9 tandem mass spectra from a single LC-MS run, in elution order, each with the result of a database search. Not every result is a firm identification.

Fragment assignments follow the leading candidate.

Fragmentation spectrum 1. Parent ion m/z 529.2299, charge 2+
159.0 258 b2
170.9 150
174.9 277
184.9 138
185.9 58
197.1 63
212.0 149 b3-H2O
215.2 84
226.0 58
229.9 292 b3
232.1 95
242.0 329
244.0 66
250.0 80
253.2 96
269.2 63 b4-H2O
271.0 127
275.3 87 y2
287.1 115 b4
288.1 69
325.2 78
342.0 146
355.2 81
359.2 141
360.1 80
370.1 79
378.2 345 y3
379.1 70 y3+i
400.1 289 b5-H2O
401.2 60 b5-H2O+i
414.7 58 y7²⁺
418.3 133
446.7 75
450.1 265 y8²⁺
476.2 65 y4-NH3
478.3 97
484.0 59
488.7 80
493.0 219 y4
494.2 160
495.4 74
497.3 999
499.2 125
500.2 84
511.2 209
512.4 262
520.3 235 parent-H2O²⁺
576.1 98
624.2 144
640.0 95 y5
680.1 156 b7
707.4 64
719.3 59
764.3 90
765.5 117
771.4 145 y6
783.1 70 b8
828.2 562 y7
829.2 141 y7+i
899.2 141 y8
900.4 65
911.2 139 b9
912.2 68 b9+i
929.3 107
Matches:
#1 TGAGMM[Oxidation]DCKK - good
#2 TGAGM[Oxidation]MDCKK - speculative

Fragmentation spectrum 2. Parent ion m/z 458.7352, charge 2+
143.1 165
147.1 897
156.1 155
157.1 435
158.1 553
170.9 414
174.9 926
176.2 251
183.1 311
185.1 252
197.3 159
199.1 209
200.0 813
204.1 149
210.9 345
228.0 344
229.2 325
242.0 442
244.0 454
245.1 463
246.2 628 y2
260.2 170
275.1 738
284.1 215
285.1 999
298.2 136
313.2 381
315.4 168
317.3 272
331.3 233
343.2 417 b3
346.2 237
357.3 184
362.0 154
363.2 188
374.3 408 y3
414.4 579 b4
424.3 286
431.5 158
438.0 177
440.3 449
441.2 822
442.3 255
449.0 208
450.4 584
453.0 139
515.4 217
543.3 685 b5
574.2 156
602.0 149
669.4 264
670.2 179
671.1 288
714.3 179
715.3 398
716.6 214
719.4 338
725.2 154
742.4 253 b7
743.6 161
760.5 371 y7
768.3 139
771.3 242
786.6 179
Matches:
#1 RGEAEQAR - firm

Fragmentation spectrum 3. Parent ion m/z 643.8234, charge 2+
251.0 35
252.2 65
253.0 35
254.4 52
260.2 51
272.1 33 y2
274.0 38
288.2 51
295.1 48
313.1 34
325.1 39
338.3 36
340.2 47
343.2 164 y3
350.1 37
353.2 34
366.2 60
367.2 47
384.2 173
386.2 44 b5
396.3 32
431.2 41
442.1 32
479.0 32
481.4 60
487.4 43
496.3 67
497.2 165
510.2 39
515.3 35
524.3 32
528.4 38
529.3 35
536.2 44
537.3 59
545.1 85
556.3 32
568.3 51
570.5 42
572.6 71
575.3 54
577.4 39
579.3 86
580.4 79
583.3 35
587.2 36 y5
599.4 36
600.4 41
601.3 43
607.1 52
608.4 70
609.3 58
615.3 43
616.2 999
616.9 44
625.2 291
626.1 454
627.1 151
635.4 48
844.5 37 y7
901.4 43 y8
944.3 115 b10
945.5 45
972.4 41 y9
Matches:
#1 AAATAGEKEDAPR - good

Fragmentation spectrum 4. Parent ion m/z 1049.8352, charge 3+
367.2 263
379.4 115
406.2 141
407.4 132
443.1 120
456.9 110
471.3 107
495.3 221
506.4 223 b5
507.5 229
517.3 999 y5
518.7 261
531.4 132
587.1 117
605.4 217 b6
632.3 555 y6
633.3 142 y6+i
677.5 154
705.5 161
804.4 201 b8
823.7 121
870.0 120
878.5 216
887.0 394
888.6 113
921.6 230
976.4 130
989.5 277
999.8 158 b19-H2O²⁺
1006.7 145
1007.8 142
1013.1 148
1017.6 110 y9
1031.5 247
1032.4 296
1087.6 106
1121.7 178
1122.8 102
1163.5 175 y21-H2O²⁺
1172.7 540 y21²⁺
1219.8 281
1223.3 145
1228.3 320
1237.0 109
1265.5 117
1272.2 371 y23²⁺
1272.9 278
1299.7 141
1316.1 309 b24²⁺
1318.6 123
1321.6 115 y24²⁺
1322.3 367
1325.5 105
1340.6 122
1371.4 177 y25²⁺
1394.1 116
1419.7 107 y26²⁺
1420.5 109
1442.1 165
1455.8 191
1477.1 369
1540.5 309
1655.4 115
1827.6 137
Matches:
#1 VPLPVVAQTAPEQQEENNADNRDN[Deamidated]GGMPR - good

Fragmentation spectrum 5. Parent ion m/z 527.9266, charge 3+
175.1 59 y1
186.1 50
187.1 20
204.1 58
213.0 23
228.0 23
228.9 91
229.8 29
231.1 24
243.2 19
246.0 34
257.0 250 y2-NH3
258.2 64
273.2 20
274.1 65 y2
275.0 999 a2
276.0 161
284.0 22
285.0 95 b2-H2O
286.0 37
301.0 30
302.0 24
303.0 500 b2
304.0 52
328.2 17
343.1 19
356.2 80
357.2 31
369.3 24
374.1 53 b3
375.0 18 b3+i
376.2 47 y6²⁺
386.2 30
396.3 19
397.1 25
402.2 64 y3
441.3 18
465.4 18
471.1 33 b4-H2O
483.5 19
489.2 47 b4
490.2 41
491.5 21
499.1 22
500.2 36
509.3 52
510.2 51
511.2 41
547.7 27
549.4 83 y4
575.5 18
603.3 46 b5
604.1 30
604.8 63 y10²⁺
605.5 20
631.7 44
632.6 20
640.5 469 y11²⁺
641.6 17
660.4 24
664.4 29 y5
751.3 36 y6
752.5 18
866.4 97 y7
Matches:
#1 [Delta:H(2)C(2)]-EFADNLDSDFKVR - good

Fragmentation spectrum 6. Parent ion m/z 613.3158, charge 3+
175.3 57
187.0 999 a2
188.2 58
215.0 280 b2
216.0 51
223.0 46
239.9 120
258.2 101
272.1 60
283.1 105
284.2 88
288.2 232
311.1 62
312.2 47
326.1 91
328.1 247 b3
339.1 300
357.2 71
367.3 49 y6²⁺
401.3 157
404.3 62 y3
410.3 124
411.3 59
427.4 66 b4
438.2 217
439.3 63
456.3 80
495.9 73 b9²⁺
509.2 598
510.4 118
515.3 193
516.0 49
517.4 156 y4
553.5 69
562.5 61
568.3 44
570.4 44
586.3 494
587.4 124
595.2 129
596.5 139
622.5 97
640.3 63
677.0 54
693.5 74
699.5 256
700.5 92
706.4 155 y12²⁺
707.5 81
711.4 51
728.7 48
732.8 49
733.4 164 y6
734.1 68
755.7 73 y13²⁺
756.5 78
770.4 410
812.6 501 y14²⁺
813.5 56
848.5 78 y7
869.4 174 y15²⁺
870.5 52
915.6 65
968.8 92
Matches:
#1 TILVPIDISDSELTQR plus a calcium ion in place of two protons (+37.947 Da), site not determined - good

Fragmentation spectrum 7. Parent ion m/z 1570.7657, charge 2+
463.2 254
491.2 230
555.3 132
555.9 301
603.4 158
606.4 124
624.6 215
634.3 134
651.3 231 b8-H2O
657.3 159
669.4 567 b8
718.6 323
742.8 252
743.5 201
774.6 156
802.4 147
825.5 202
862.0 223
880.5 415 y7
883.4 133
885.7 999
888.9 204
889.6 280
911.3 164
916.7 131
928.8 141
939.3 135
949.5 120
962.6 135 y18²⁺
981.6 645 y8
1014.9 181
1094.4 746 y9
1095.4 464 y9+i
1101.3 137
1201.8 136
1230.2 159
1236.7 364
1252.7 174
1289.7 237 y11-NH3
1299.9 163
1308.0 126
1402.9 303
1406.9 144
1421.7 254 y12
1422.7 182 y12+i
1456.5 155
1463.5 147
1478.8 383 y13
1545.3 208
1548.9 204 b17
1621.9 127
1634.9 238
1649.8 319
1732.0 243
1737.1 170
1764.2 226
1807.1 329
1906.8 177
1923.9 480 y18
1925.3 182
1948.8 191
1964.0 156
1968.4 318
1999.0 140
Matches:
#1 LGAALGADPATFMGM[Oxidation]AGLGDLVLTC[Carbamidomethyl]TDNQSR picked at isotope +1 - tentative

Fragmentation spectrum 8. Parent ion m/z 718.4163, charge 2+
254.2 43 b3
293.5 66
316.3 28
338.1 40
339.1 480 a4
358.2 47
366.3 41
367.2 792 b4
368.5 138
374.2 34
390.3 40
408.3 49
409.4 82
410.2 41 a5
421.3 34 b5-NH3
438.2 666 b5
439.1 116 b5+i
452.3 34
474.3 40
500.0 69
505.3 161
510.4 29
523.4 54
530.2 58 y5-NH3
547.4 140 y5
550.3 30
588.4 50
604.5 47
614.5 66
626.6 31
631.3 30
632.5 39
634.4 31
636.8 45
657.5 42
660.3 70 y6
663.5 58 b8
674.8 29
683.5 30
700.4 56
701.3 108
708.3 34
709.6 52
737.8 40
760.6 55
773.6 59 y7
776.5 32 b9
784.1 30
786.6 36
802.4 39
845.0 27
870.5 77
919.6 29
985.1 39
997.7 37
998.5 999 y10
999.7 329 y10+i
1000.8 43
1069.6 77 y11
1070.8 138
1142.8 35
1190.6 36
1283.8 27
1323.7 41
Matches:
#1 VN[Ammonia-loss]GIAPGAILTDALK - tentative

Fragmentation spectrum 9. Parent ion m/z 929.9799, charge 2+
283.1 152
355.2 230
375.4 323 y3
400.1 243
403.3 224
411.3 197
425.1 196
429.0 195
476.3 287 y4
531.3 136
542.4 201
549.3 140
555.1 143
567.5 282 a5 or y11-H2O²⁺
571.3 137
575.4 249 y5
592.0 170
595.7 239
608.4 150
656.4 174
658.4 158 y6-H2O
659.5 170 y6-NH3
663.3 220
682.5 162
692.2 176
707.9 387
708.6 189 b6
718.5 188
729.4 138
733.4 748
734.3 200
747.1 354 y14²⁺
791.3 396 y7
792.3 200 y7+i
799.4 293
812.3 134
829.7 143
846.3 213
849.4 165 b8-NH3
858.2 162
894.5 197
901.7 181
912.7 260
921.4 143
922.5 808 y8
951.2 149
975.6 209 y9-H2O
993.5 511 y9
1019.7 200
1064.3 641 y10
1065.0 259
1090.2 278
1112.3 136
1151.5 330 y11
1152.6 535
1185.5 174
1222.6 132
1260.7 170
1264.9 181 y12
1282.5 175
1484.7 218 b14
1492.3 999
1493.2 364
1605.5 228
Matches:
#1 [Delta:H(2)C(2)]-LNIPMLSAAMDTVTEAR - fair

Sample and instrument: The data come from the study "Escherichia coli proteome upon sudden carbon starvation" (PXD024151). In terms of species, the sample is from Escherichia coli. Recorded for this sample: material: cells. enzyme=trypsin. MS instrument: LTQ Orbitrap Elite | fragmentation: CID. The fragment scans are low resolution (about ±0.5 m/z).